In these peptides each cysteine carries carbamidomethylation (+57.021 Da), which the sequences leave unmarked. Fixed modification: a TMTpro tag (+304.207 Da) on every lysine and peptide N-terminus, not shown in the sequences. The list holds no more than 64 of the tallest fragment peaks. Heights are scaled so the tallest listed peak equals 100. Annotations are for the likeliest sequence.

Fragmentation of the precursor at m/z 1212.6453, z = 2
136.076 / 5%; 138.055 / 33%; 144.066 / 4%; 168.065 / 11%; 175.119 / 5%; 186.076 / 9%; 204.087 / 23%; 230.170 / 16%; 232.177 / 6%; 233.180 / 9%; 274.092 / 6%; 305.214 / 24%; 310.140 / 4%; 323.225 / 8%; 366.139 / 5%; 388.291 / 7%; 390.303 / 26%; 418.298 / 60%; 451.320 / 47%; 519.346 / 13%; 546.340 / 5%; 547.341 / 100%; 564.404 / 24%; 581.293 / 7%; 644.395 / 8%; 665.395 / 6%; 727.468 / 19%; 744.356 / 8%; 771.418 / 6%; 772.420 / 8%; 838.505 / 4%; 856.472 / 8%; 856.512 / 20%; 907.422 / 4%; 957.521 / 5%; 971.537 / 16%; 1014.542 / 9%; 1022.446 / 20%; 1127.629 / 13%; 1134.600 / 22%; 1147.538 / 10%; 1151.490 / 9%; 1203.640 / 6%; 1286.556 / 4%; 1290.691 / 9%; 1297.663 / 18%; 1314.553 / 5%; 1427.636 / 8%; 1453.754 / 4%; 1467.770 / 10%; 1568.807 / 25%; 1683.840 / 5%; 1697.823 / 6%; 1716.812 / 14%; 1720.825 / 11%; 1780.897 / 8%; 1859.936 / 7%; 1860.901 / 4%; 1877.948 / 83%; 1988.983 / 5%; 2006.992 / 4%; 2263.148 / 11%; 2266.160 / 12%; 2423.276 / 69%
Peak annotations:
mz,ion
451.320,y1
564.404,y2
727.468,y3
856.512,y4
971.537,y5
1134.600,y6
1297.663,y7
1467.770,y9
1683.840,y11
1780.897,y12
1877.948,y13
2006.992,y14
418.298,b1
547.341,b2
644.395,b3
856.472,b5
957.521,b6
1014.542,b7
1127.629,b8
1290.691,b9
1453.754,b10
1697.823,b12
1860.901,b13
838.505,y4-H2O
1859.936,y13-H2O
1988.983,y14-H2O
390.303,a1
519.346,a2
1203.640,parent-H2O++
310.140,internal PPD
581.293,internal PPDTGL
136.076,imm. Y
305.214,whole tag
Suggested sequence: IEPPDTGLYYDEYLK (prob. 99%)
Theoretical neutral mass: 2423.2757 Da
Precursor error: +0.1 ppm
Intensity explained: 61%
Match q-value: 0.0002
Taxon: Rattus norvegicus
Measured neutral mass: 2423.276 Da

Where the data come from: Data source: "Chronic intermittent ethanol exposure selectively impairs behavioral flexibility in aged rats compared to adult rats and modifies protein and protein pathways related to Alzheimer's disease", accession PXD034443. In terms of species, the sample is from Rattus norvegicus. Sample conditions: material: hippocampus; time: aged (70 weeks old at start); tmt mix: ethanol gavage and water gavage rats; fraction: 21. Peptides were generated by digestion with trypsin. Analysis was carried out on Q Exactive HF.